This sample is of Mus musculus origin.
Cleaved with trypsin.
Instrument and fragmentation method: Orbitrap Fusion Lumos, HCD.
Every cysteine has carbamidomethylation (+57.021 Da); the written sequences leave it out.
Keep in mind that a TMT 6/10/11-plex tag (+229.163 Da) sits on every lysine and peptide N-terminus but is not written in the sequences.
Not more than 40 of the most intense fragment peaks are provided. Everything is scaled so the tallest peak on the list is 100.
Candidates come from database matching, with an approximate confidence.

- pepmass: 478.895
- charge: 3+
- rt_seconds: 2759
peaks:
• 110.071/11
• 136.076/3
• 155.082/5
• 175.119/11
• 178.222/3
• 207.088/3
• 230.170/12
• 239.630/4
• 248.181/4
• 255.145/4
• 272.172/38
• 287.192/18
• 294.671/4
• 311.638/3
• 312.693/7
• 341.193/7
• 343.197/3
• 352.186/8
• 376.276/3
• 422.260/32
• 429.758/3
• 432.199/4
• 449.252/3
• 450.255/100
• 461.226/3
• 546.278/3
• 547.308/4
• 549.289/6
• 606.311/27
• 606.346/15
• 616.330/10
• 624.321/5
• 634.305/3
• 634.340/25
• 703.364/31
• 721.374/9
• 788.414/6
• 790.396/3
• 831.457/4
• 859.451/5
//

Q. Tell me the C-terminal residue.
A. R, that is, arginine.

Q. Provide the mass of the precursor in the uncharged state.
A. First m/z − 1.00728, then × 3: 1433.663 Da.

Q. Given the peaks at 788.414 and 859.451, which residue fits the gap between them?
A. The observed gap, 71.037, agrees with the residue mass of alanine (A), 71.037.

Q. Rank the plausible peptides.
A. GYPSPGAHS[+79.9663]PR - very high

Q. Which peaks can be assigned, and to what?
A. y1 at 175.119, y2 at 272.172, b1 at 287.192, b2 at 450.255, b3 at 547.308, b4 at 634.340, b6 at 788.414, b7 at 859.451, y2-NH3 at 255.145, y3-H3PO4 at 341.193, y4-H3PO4^2 at 239.630, y5-H3PO4 at 549.289, y6-H3PO4 at 606.311, y7-H3PO4 at 703.364, y7-H3PO4^2 at 352.186, y8-H3PO4 at 790.396, b4-H2O at 616.330, a2 at 422.260, a4 at 606.346, a7 at 831.457, int(PG) at 155.082, imm. H at 110.071, imm. Y at 136.076, whole tag at 230.170